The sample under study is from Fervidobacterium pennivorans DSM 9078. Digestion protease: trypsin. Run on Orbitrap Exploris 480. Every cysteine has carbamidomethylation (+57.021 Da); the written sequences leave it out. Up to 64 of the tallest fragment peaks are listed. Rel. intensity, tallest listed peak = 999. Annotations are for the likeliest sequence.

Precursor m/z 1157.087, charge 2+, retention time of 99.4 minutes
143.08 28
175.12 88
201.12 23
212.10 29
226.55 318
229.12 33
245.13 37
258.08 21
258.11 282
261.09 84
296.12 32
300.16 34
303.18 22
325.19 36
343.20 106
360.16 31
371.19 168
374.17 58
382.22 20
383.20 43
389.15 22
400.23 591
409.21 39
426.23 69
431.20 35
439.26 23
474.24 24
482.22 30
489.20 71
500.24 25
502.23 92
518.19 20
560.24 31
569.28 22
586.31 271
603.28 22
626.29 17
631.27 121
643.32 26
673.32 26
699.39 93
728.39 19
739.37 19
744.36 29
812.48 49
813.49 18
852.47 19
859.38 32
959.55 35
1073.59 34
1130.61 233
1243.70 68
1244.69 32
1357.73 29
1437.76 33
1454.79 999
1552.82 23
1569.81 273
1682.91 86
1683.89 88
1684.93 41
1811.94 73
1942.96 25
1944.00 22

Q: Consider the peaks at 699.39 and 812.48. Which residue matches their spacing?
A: The step is 113.09; leucine or isoleucine (L/I) has residue mass 113.08 and matches it.

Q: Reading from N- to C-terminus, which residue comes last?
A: R, that is, arginine.

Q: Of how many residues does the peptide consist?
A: 20 residues in total.

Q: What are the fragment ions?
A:
y1+	175.12
y2+	303.18
y3+	400.23
y4+	586.31
y5+	699.39
y6+	812.48
y7+	959.55
y8+	1073.59
y9+	1130.61
y10+	1243.70
y11+	1357.73
y12+	1454.79
y13+	1569.81
y14+	1682.91
y15+	1811.94
y16+	1942.96
b2+	143.08
b3+	258.11
b4+	371.19
b5+	502.23
b6+	631.27
b7+	744.36
b8+	859.38
y3-NH3+	383.20
y4-NH3+	569.28
y12-NH3+	1437.76
a4+	343.20
a5+	474.24
a6+	603.28
internal DL-CO	201.12
internal PN	212.10
internal DL	229.12
internal LM	245.13
internal ME	261.09
internal ADL	300.16
internal PNI	325.19
internal DLM	360.16
internal LME	374.17
internal ADLM	431.20
internal DLME	489.20
internal PNIGNF	643.32

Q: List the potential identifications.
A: AADLMELDPNIGNFLLWPQR - 0.99